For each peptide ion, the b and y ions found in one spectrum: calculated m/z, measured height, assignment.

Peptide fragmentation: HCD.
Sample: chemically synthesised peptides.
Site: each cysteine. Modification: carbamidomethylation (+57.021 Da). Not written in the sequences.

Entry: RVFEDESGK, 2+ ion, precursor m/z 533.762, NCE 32
147.113 45 y1
204.134 49 y2
256.177 6 b2
291.166 59 y3
403.245 11 b3
420.209 41 y4
532.288 20 b4
647.315 100 b5
776.357 81 b6
811.347 11 y7
863.389 40 b7
910.415 10 y8
920.411 62 b8

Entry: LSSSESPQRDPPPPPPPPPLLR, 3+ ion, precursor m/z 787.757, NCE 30
201.123 3 b2
298.200 1 y5++
346.726 5 y6++
395.253 18 y7++
443.779 29 y8++
492.305 37 y9++
504.230 1 b5
540.832 45 y10++
544.254 8 b10++
589.358 24 y11++
592.781 25 b11++
595.393 3 y5
637.885 21 y12++
641.307 61 b12++
689.833 40 b13++
692.445 14 y6
738.360 14 b14++
773.449 1 y14++
786.886 4 b15++
789.498 50 y7
886.004 15 y16++
886.551 100 y8
929.520 11 y17++
972.474 5 b9
983.604 81 y9
1037.558 4 y19++
1080.656 45 y10
1081.074 4 y20++
1087.501 38 b10
1124.590 1 y21++
1177.709 3 y11
1184.554 16 b11
1274.762 3 y12
1281.607 11 b12
1378.660 7 b13
1475.713 1 b14

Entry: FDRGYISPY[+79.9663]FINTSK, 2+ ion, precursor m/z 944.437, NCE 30
147.113 41 y1
234.145 57 y2
335.193 60 y3
419.204 12 b3
449.235 58 y4
562.320 28 y5
590.247 15 b9++
639.289 26 b5
663.781 14 b10++
752.373 100 b6
813.390 39 y13++
839.405 99 b7
1049.470 36 y8
1136.502 54 y9
1179.487 10 b9
1326.555 31 b10
1412.650 12 y11
1439.640 43 b11
1469.671 11 y12
1553.682 26 b12

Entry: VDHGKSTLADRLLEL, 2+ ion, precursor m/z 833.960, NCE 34
132.102 2 y1
215.103 2 b2
352.162 58 b3
363.182 3 b7++
409.183 24 b4
537.278 16 b5
590.807 11 b11++
629.872 3 y11++
643.414 38 y5
647.349 5 b12++
658.383 6 y12++
703.891 9 b13++
726.912 74 y13++
758.441 12 y6
768.412 15 b14++
784.426 13 y14++
829.478 32 y7
942.562 22 y8
1024.506 4 b10
1043.609 30 y9
1130.642 100 y10
1258.737 38 y11
1315.758 88 y12

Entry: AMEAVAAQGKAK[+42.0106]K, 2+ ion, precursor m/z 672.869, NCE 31
147.113 8 y1
203.085 36 b2
317.218 8 y2
332.127 38 b3
386.737 1 y7++
388.255 12 y3
403.165 47 b4
422.256 8 y8++
471.790 8 y9++
502.233 15 b5
507.309 14 y10++
516.350 4 y4
571.830 23 y11++
573.270 8 b6
573.372 27 y5
637.350 6 y12++
644.307 5 b7
701.430 16 y6
772.468 47 y7
843.505 100 y8
942.573 34 y9
1013.610 19 y10
1028.519 4 b11
1142.653 15 y11
1198.625 5 b12

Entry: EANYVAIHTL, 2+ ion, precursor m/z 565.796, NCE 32
132.102 31 y1
201.087 25 b2
233.150 14 y2
315.130 46 b3
370.208 100 y3
478.193 10 b4
483.293 24 y4
554.330 92 y5
653.398 75 y6
816.461 20 y7
898.442 6 b8
930.504 18 y8

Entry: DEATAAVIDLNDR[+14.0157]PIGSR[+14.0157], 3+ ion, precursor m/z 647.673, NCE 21
245.077 33 b2
316.114 21 b3
417.162 18 b4
471.759 2 y8++
488.199 8 b5
528.301 5 y9++
559.236 15 b6
585.815 19 y10++
642.357 73 y11++
658.304 11 b7
691.891 67 y12++
727.410 100 y13++
762.928 87 y14++
771.388 2 b8
813.452 78 y15++
848.971 65 y16++

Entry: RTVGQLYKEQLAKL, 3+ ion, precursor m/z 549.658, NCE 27
132.102 17 y1
207.627 1 b4++
258.156 3 b2
260.197 66 y2
271.656 9 b5++
328.198 7 b6++
331.234 16 y3
357.224 14 b3
414.246 12 b4
415.261 11 y7++
444.318 6 y4
496.792 12 y8++
538.298 28 b9++
542.305 79 b5
553.334 6 y9++
572.377 9 y5
602.328 40 b10++
645.874 4 y11++
655.389 73 b6
658.870 34 b11++
694.388 100 b12++
701.419 28 y6
745.932 2 y13++
758.436 33 b13++
818.452 76 b7
829.514 23 y7
946.547 8 b8
992.578 13 y8
1075.589 3 b9
1105.662 2 y9
1203.648 2 b10

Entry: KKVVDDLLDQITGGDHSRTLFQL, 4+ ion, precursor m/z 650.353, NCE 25
129.102 5 b2++
132.102 14 y1
257.197 2 b2
260.160 5 y2
343.198 10 b6++
356.266 2 b3
399.740 22 b7++
407.229 4 y3
455.334 5 b4
456.282 35 b8++
501.280 2 y8++
513.795 32 b9++
524.943 2 y14+++
563.285 6 y15+++
570.361 5 b5
577.824 27 b10++
587.304 2 y10++
600.979 11 y16+++
615.815 15 y11++
621.361 2 y5
634.366 21 b11++
638.674 1 y17+++
666.339 75 y12++
684.890 5 b12++
685.388 11 b6
715.359 2 y19+++
722.881 44 y13++
731.394 4 b20+++
780.417 10 b21+++
786.910 28 y14++
798.472 33 b7
823.103 17 b22+++
824.103 6 y22+++
844.424 100 y15++
864.494 2 y7
900.966 25 y16++
911.556 11 b8
957.508 1 y17++
1026.583 4 b9
1154.642 2 b10

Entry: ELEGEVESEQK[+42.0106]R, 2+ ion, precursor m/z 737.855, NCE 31
175.119 13 y1
243.134 22 b2
345.224 10 y2
372.177 3 b3
429.198 6 b4
473.283 18 y3
558.241 4 b5
602.326 15 y4
689.358 68 y5
818.400 100 y6
917.469 82 y7
1046.511 15 y8
1103.533 70 y9
1232.575 39 y10

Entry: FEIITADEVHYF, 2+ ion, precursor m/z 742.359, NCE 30
166.086 3 y1
277.118 100 b2
329.150 3 y2
390.202 39 b3
466.208 29 y3
503.286 2 b4
565.277 4 y4
694.320 3 y5
809.346 8 y6
880.384 14 y7
981.431 41 y8
1094.515 22 y9
1207.599 11 y10

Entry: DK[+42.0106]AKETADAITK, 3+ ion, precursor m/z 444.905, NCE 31
147.113 42 y1
181.126 1 y3++
216.644 1 y4++
243.140 3 b4++
248.160 100 y2
286.140 54 b2
307.661 4 b5++
309.676 1 y6++
357.177 29 b3
358.185 9 b6++
360.200 2 y7++
361.245 30 y3
393.703 1 b7++
432.282 50 y4
451.217 6 b8++
485.272 5 b4
488.769 14 y9++
524.288 18 y10++
547.309 80 y5
609.340 10 y11++
614.314 33 b5
618.346 41 y6
715.362 16 b6
719.393 30 y7
786.399 3 b7
848.436 33 y8
901.426 7 b8
972.463 5 b9
976.531 1 y9